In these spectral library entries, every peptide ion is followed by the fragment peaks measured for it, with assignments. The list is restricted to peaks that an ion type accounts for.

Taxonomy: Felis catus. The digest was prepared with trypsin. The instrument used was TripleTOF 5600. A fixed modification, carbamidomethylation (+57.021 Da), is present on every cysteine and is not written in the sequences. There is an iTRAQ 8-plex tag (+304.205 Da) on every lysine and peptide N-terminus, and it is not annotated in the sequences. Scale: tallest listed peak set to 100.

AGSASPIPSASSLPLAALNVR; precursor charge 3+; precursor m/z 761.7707
157.096: 7 int SP-CO;
167.079: 11 int SP-H2O;
175.120: 16 y1;
185.091: 7 int SP;
282.183: 10 int PLA;
353.220: 10 int PLAA;
376.249: 13 b1;
433.265: 13 b2;
520.306: 12 b3;
563.342: 9 a4;
573.340: 6 b4-H2O;
591.337: 17 b4;
660.371: 13 b5-H2O;
678.370: 10 b5;
757.414: 6 b6-H2O;
836.508: 7 y8-NH3;
853.530: 100 y8;
860.510: 14 a7;
888.509: 47 b7;
966.626: 8 y9;
1140.670: 8 y11;
1298.754: 11 y13
Conf.: very strong

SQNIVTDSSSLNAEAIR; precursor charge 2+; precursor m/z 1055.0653
175.117: 17 y1;
359.240: 19 y3;
392.246: 21 b1;
488.277: 6 y4;
502.284: 8 b2-H2O;
520.301: 22 b2;
559.328: 7 y5;
616.330: 5 b3-H2O;
634.351: 40 b3;
747.445: 34 b4;
846.494: 44 b5;
873.494: 7 y8;
960.500: 8 y9;
1046.041: 26 parent-H2O²⁺;
1047.558: 100 y10;
1062.581: 36 b7;
1162.588: 16 y11;
1218.632: 7 b9-H2O;
1263.605: 33 y12;
1344.681: 6 y13-H2O;
1362.691: 50 y13;
1475.745: 8 y14;
1621.862: 6 b13
Conf.: very strong

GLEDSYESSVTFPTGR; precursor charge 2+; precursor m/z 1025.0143
175.121: 29 y1;
305.214: 22 tag ion;
362.234: 76 b1;
413.216: 35 y4-NH3;
430.243: 76 y4;
447.324: 23 a2;
576.367: 23 a3;
577.314: 28 y5;
604.355: 55 b3;
678.362: 22 y6;
719.386: 94 b4;
806.412: 24 b5;
864.467: 23 y8;
951.484: 59 y9;
1016.020: 50 parent-H2O²⁺;
1080.522: 24 y10;
1098.528: 35 b7;
1243.613: 30 y11;
1254.577: 25 b9-H2O;
1272.576: 33 b9;
1330.620: 100 y12;
1445.637: 66 y13;
1472.721: 37 b11;
1716.852: 31 b13
Conf.: very strong

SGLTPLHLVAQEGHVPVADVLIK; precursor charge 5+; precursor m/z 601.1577
110.072: 98 Imm-H;
268.166: 21 int PVA;
383.193: 61 int PVAD;
392.252: 12 b1;
449.267: 15 b2;
451.322: 100 y1;
505.799: 41 b7²⁺;
560.355: 11 int PLHLV;
562.350: 51 b3;
564.405: 44 y2;
663.396: 66 b4;
677.485: 13 y3;
872.988: 13 b14²⁺;
873.541: 70 b6;
874.558: 13 y5-NH3;
1123.686: 17 b8;
1293.800: 11 b10;
1550.894: 21 b12;
1607.894: 25 b13
Conf.: very strong